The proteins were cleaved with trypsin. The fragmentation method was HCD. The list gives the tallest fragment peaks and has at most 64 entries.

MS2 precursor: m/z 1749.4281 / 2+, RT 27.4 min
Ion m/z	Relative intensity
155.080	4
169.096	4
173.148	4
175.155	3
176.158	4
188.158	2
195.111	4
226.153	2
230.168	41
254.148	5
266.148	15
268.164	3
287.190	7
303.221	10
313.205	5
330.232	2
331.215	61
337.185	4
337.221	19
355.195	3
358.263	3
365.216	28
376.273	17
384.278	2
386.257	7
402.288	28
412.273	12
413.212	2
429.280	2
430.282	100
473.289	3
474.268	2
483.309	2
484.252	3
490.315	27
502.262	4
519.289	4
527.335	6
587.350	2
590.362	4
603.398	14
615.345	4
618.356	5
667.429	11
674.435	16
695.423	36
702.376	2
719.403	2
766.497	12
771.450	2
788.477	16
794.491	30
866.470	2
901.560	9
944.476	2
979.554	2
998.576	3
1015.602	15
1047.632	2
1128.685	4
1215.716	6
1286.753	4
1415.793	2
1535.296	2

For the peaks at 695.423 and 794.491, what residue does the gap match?
The residue matching the gap of 99.068 is valine (V), residue mass 99.068.

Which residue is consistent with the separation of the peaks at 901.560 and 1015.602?
The match is asparagine (N): gap 114.042, residue mass 114.043.

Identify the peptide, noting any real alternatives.
(tmt)-TVPPAVPGVTFLSGGQSEEEASINLNAINK(tmt), probability 0.99

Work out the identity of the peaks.
430.28 [b2] | 331.22 [b1] | 230.17 [cleaved tag] | 695.42 [b5] | 794.49 [b6] | 365.22 [int VPPA] | 402.29 [a2] | 490.32 [y2] | 376.27 [y1] | 788.48 [y5] | 674.44 [y4] | 266.15 [int PPA] | 1015.60 [y7] | 603.40 [y3] | 766.50 [a6] | 412.27 [b2-18] | 667.43 [a5] | 303.22 [a1] | 901.56 [y6] | 527.34 [b3] | 1215.72 [y9] | 254.15 [int VPG] | 502.26 [int PGVTF] | 1286.75 [y10] | 615.35 [int PGVTFL] | 1128.69 [y8] | 519.29 [int PPAVPG] | 155.08 [int PG] | 169.10 [int PA] | 195.11 [int PP] | 268.16 [int PAV] | 358.26 [y1-18] | 355.20 [int PGVT] | 998.58 [y7-17] | 473.29 [y2-17] | 771.45 [y5-17] | 413.21 [int NLNA] | 1047.63 [b9] | 1415.79 [y11]

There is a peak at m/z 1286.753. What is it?
Peak at m/z 1286.753, assigned y10: the last 10 residues (ASINLNAINK), charge 1+.

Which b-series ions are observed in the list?
b1, b2, b3, b5, b6 and b9.